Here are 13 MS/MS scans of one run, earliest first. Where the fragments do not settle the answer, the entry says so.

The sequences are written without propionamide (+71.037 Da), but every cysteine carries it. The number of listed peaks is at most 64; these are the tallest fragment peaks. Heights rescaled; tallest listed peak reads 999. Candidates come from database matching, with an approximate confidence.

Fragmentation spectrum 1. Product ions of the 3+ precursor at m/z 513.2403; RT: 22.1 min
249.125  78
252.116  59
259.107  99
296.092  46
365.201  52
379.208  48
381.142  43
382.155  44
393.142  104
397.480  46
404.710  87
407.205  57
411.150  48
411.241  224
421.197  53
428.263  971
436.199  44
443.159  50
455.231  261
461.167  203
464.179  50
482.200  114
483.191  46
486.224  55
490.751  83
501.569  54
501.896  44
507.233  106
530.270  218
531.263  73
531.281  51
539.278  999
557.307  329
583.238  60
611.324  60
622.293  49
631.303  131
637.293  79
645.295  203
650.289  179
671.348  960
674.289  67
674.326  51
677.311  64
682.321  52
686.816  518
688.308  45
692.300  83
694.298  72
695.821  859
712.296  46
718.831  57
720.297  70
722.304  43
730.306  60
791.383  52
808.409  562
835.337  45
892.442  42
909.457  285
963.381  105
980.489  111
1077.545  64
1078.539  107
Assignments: 428.263 [y4]; 557.307 [y5 +E]; 671.348 [y6 +N]; 808.409 [y7 +H]; 404.710 [y7^2]; 909.457 [y8 +T]; 455.231 [y8^2]; 980.489 [y9 +A]; 490.751 [y9^2]; 1077.545 [y10 +P]; 539.278 [y10^2]; 631.303 [y12^2 +S(-h2o)D]; 695.821 [y13^2 +E]; 461.167 [b4]; 730.306 [b7 +PAT]; 411.241 [y4-17]; 791.383 [y7-17]; 892.442 [y8-17]; 530.270 [y10-18^2]; 622.293 [y12-18^2]; 686.816 [y13-18^2]; 259.107 [b2-18]; 443.159 [b4-18]; 712.296 [b7-18]; 482.200 [b9-18^2]; 249.125 [a2]; 507.233 [prec-18^3]; 407.205 [internal-PATH]; 411.150 [internal-ES(-h2o)DP]; 650.289 [internal-PATHNE]
Match: FES(-h2o)DPATHNEPGVR - toss-up, 45%; or FESD(-h2o)PATHNEPGVR - toss-up, 40%

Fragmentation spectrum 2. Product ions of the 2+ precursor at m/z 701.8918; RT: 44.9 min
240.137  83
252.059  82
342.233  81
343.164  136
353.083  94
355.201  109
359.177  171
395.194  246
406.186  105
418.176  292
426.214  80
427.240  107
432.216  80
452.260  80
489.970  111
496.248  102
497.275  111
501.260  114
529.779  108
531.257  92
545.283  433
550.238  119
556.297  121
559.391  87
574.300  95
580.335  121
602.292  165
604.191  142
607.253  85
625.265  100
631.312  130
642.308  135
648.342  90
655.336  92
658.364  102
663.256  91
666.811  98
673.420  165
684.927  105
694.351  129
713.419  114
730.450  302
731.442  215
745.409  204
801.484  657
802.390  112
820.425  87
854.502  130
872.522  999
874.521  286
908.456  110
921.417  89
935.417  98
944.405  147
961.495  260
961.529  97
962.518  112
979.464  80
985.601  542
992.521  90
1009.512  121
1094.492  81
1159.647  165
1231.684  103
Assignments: 559.391 [y5]; 673.420 [y6 +N]; 730.450 [y7 +G]; 801.484 [y8 +A]; 872.522 [y9 +A]; 985.601 [y10 +L]; 1159.647 [y11 +C]; 580.335 [y11^2]; 418.176 [b4]; 531.257 [b5 +L]; 602.292 [b6 +A]; 342.233 [y3-17]; 713.419 [y7-17]; 854.502 [y9-18]; 655.336 [b7-18]; 574.300 [a6]; 359.177 [internal-ACL]
Match: TAACLAAGNTVVIK - near certain, 99%

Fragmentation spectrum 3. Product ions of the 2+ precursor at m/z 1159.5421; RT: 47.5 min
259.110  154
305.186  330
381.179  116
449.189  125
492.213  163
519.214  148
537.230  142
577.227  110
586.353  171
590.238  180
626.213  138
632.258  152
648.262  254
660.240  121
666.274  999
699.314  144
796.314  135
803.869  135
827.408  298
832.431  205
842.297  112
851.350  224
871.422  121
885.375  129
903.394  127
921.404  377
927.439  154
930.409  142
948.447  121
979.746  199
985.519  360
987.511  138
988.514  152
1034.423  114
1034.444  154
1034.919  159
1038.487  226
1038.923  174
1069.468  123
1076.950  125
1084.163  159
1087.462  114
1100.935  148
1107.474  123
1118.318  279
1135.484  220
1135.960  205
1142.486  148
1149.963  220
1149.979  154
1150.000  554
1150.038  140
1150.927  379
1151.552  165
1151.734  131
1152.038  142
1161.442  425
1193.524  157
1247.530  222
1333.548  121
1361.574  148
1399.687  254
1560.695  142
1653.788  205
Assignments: 305.186 [y3 +GTK]; 586.353 [y6 +PAL]; 985.519 [y10]; 537.230 [b6]; 666.274 [b7 +E]; 921.404 [b10 +PSA]; 1333.548 [b16]; 871.422 [y9-17]; 519.214 [b6-18]; 648.262 [b7-18]; 903.394 [b10-18]
Match: SSSFGAEPSAPGGGGSPGACPALGTK - toss-up, 60%

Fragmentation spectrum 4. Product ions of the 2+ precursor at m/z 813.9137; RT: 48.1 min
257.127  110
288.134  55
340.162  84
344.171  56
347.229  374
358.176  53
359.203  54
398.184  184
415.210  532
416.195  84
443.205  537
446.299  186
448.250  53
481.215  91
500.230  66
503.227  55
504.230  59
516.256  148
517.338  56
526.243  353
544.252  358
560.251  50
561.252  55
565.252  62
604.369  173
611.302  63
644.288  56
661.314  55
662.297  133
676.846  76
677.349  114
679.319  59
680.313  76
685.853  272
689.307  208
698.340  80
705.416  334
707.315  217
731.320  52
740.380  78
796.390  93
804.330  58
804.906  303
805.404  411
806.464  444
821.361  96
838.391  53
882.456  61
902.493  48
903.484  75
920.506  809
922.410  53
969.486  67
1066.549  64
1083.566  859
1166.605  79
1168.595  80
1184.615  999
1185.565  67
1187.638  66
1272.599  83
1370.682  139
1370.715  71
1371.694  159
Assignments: 347.229 [y3 +TVK]; 446.299 [y4 +V]; 517.338 [y5 +A]; 604.369 [y6 +S]; 705.416 [y7 +T]; 806.464 [y8 +T]; 920.506 [y9 +N]; 1083.566 [y10 +Y]; 1184.615 [y11 +T]; 1370.682 [y12 +W]; 685.853 [y12^2]; 257.127 [b4]; 443.205 [b5 +W]; 544.252 [b6 +T]; 707.315 [b7 +Y]; 821.361 [b8 +N]; 922.410 [b9 +T]; 902.493 [y9-18]; 903.484 [y9-17]; 1066.549 [y10-17]; 1166.605 [y11-18]; 676.846 [y12-18^2]; 526.243 [b6-18]; 689.307 [b7-18]; 804.330 [b8-17]; 415.210 [a5]; 516.256 [a6]; 679.319 [a7]; 804.906 [prec-18^2]; 805.404 [prec-17^2]; 288.134 [internal-WT]; 416.195 [internal-GAWT]; 677.349 [y12-18^2 M+1]; 1371.694 [y12 M+1]
Match: AGGAWTYNTTSAVTVK - near certain, 99%

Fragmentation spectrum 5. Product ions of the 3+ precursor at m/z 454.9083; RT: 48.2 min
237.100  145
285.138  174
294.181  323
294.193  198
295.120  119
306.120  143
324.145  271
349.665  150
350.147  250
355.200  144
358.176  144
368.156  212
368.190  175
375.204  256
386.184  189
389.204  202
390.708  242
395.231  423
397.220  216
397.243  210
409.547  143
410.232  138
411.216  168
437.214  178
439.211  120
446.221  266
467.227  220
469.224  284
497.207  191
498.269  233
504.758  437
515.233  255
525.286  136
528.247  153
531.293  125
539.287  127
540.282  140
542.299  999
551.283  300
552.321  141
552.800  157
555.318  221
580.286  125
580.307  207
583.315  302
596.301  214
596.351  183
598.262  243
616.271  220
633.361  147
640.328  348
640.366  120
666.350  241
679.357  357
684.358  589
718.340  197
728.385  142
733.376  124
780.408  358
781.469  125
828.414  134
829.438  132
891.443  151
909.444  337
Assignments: 294.181 [y2 +FK]; 395.231 [y3 +T]; 542.299 [y4 +F]; 679.357 [y5 +H]; 780.408 [y6 +T]; 390.708 [y6^2]; 909.444 [y7 +E]; 504.758 [y8^2 +V]; 640.328 [y11^2 +TGI]; 355.200 [b4]; 583.315 [b6 +VE]; 684.358 [b7 +T]; 411.216 [b8^2 +H]; 891.443 [y7-18]; 446.221 [y7-18^2]; 552.800 [y9-17^2]; 666.350 [b7-18]; 555.318 [a6]; 350.147 [internal-ETH-18]; 368.156 [internal-ETH]; 386.184 [internal-THF]; 467.227 [internal-VETH]
Match: T(-h2o)TGIVETHFTFK - toss-up, 55%; or TT(-h2o)GIVETHFTFK - long shot, 30%

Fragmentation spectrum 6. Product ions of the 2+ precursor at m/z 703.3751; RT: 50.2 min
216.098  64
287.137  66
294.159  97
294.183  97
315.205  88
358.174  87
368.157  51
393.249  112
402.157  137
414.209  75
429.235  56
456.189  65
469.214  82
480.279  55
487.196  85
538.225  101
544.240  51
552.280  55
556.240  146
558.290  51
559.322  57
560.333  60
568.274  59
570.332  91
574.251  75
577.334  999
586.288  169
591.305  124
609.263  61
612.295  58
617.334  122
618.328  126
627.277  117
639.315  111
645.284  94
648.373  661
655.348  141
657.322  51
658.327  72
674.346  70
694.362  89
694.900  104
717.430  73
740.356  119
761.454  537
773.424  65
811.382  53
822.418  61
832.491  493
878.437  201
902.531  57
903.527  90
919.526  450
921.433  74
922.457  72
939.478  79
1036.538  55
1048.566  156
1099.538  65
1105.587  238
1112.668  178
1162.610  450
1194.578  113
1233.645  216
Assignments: 294.183 [y2 +FK]; 393.249 [y3 +V]; 480.279 [y4 +S]; 577.334 [y5 +P]; 648.373 [y6 +A]; 761.454 [y7 +L]; 832.491 [y8 +A]; 919.526 [y9 +S]; 1048.566 [y10 +E]; 1105.587 [y11 +G]; 1162.610 [y12 +G]; 1233.645 [y13 +A]; 617.334 [y13^2]; 358.174 [b5]; 574.251 [b7 +ES]; 645.284 [b8 +A]; 559.322 [y5-18]; 556.240 [b7-18]; 627.277 [b8-18]; 740.356 [b9-18]; 694.362 [prec-18^2]
Match: TAAGGESALAPSVFK - near certain, 99%

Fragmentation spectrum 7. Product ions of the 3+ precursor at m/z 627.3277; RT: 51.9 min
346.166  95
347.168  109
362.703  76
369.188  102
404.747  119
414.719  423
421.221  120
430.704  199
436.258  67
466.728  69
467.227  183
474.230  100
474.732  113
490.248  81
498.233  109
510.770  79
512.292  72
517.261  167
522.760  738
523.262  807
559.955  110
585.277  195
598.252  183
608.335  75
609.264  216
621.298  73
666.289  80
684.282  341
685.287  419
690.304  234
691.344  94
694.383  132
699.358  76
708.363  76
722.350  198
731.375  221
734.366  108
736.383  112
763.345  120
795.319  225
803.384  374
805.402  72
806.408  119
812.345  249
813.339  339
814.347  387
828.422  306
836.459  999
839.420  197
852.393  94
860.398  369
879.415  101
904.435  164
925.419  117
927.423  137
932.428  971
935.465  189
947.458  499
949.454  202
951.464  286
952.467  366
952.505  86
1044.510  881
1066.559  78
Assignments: 347.168 [y3 +GDR]; 609.264 [y5 +FN(deam)]; 722.350 [y6 +I]; 947.458 [y8 +PQ]; 474.230 [y8^2]; 1044.510 [y9 +P]; 522.760 [y9^2]; 512.292 [b5]; 836.459 [b8 +NPL]; 436.258 [internal-LPPQ]; 498.233 [internal-PTQGN]; 474.732 [y8^2 M+1]; 523.262 [y9^2 M+1]
Match: KPTQGNPLPPQIFN(deam)GDR - likely, 75%

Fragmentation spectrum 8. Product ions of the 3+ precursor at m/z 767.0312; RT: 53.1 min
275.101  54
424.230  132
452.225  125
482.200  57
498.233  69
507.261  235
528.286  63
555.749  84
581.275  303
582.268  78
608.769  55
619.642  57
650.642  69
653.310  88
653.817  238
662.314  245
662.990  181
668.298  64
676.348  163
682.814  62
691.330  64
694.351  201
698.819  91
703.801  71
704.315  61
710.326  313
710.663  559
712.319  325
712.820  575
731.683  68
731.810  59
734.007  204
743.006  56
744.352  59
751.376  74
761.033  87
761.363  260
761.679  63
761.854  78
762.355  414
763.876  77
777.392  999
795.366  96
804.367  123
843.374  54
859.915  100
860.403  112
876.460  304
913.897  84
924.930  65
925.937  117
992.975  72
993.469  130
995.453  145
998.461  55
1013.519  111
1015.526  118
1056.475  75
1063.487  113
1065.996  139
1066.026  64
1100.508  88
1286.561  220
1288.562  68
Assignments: 676.348 [y5]; 777.392 [y6 +T]; 876.460 [y7 +V]; 1013.519 [y8 +H]; 507.261 [y8^2]; 653.310 [y10^2 +YE]; 859.915 [y14^2]; 992.975 [y16^2 +HE]; 710.326 [y18^3 +GS]; 1100.508 [y19^2 +A]; 734.007 [y19^3]; 452.225 [b5]; 581.275 [b6 +E]; 694.351 [b7 +L]; 751.376 [b8 +G]; 1286.561 [b12]; 712.319 [b13^2 +H]; 761.854 [b14^2 +V]; 998.461 [b18^2]; 528.286 [y4-17]; 1056.475 [y18-17^2]; 703.801 [b13-17^2]; 925.937 [b17-17^2]; 424.230 [a5]; 761.033 [prec-18^3]; 761.363 [prec-17^3]; 710.663 [y18^3 M+1]; 993.469 [y16^2 M+1]
Match: VAGSHELGQDYEHVTMLQER - near certain, 99%

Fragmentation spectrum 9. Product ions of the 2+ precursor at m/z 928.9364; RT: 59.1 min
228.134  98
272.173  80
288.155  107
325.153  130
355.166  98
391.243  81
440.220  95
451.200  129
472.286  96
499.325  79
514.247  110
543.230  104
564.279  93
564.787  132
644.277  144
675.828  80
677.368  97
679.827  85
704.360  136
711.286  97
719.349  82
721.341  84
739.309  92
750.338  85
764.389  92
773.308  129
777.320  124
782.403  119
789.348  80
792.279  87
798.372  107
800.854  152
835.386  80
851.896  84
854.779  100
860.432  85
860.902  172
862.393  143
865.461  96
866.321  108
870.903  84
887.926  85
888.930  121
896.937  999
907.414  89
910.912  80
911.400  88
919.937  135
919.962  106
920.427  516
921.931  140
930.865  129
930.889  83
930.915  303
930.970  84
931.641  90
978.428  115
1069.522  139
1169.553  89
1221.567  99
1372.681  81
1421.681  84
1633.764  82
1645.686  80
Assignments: 451.200 [y3 +M(ox)ER]; 564.279 [y4 +L]; 677.368 [y5 +L]; 764.389 [y6 +S]; 865.461 [y7 +T]; 1069.522 [y9 +GF]; 543.230 [b6]; 644.277 [b7 +T]; 851.896 [y17-17^2]; 896.937 [prec-64^2]; 919.937 [prec-18^2]; 920.427 [prec-17^2]
Match: HSFGGGTGSGFTSLLM(ox)ER - very likely, 90%

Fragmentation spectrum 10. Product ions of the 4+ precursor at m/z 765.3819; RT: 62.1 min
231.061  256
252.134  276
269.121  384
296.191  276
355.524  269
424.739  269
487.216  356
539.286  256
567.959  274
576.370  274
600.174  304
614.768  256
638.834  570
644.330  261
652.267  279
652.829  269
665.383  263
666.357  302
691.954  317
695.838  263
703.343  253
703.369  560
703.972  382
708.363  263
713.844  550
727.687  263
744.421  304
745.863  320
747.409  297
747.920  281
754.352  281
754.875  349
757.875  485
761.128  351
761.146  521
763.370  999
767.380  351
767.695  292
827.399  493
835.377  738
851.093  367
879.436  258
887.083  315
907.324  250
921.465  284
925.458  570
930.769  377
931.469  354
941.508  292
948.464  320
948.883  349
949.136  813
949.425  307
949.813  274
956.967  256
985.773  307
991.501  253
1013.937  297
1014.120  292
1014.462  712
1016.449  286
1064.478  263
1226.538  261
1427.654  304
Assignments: no ion series assigned
Match: unidentified

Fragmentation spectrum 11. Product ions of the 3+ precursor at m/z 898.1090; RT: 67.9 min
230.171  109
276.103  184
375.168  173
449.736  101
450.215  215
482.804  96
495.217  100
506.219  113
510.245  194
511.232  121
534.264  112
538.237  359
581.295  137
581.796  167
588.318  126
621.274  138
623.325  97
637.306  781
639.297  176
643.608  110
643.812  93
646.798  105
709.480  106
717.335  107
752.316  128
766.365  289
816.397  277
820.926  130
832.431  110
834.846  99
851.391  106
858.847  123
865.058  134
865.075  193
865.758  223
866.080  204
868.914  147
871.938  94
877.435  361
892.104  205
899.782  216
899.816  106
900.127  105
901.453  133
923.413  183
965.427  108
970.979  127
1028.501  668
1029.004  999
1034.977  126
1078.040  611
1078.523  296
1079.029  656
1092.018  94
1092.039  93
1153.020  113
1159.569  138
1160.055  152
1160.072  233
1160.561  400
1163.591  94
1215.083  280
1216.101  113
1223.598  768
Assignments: 450.215 [y3 +TCR]; 581.295 [y10^2]; 820.926 [y14^2]; 970.979 [y18^2]; 1028.501 [y19^2 +N(deam)]; 1078.040 [y20^2 +V]; 1159.569 [y21^2 +Y]; 1223.598 [y22^2 +Q]; 865.075 [y23^3 +M(ox)]; 375.168 [b3 +VM(ox)Q]; 538.237 [b4 +Y]; 637.306 [b5 +V]; 752.316 [b6 +N(deam)]; 766.365 [b14^2]; 1215.083 [y22-17^2]; 892.104 [prec-18^3]; 581.796 [y10^2 M+1]; 1029.004 [y19^2 M+1]; 1160.072 [y21^2 M+1]
Match: VM(ox)QYVN(deam)GAATTHQLPVAEAMLTCR - likely, 75%

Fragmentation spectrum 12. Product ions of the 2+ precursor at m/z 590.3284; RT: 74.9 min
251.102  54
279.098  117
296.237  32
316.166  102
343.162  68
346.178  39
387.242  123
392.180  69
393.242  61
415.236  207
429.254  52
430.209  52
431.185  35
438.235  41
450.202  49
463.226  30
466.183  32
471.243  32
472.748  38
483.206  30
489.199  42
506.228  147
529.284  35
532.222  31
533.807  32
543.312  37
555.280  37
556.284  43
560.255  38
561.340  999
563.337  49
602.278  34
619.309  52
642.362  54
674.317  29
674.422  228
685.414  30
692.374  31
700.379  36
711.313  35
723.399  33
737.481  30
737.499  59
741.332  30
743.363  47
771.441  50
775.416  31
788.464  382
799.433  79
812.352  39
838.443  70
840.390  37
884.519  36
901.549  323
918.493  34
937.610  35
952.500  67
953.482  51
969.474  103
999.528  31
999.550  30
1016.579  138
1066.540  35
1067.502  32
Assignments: 561.340 [y5]; 674.422 [y6 +I]; 788.464 [y7 +N]; 901.549 [y8 +L]; 1016.579 [y9 +D]; 279.098 [b2 +YD]; 392.180 [b3 +L]; 506.228 [b4 +N]; 619.309 [b5 +I]; 771.441 [y7-17]; 884.519 [y8-17]; 999.550 [y9-17]; 489.199 [b4-17]; 602.278 [b5-17]; 251.102 [a2]; 316.166 [internal-PAF]; 343.162 [internal-DLN]; 415.236 [internal-PAFV]
Match: YDLNIPAFVK - near certain, 99%

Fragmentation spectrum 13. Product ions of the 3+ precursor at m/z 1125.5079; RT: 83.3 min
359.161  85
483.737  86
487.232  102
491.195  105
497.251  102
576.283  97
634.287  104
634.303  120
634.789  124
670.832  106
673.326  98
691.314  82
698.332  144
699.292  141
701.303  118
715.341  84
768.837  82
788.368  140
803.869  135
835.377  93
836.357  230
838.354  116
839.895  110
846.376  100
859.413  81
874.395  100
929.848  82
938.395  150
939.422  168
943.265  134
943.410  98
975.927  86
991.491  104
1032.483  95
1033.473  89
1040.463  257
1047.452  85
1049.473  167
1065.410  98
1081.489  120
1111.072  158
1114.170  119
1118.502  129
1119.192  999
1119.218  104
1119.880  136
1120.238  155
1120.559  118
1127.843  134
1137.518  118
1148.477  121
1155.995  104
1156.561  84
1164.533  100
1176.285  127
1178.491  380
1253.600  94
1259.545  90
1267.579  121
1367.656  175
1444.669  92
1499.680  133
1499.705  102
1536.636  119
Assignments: 491.195 [y4]; 1033.473 [y10]; 1499.680 [y16]; 836.357 [b8]; 1047.452 [b11 +PGG]; 1178.491 [b12 +M]
Match: (fo)-LYQSAGGMPGGMPGGFPGGGAPPSGGASSGPTIEEVD - long shot, 30%

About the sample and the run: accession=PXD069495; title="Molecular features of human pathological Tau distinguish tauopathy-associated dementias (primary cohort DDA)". Organism: Homo sapiens. Conditions of this sample: material: cerebral cortex; clinical group: chronic traumatic encephalopathy; extract: sarkosyl-insoluble fraction. Cleavage enzyme: trypsin. What were the spectra measured on? timsTOF Pro.